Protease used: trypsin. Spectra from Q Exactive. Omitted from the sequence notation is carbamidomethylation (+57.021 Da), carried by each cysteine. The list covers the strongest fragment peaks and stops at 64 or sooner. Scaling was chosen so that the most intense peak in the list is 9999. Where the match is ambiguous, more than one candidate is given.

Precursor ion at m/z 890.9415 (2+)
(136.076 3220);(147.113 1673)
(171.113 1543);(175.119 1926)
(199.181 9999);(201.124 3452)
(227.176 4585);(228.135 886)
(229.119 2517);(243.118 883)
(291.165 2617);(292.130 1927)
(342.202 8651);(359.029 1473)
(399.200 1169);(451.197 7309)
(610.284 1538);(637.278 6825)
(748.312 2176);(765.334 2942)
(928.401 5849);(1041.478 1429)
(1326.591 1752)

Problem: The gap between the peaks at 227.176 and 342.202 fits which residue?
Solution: The interval measures 115.026 and matches aspartate (D), residue mass 115.027.

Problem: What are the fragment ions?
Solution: 147.113 y1 +K | 291.165 y3 +GS | 451.197 y4 +C | 637.278 y5 +W | 765.334 y6 +Q | 928.401 y7 +Y | 1041.478 y8 +I | 1326.591 y11 +GNN | 227.176 b2 +IL | 342.202 b3 +D | 748.312 y6-NH3 | 199.181 a2 | 171.113 internal-LG | 201.124 internal-LD-CO | 228.135 internal-NI | 229.119 internal-LD | 292.130 internal-YQ | 399.200 internal-LGNN | 136.076 imm. Y

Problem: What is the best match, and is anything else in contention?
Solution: ILDLGNNIYQWCGSK (99%)

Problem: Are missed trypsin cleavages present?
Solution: Count: 0.

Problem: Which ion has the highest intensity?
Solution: Assignment for m/z 199.181: a2, i.e. the first 2 residues (IL), charge 1+, minus CO.

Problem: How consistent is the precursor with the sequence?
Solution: The calculated value is m/z 890.9380, and the resulting error is +4.0 ppm.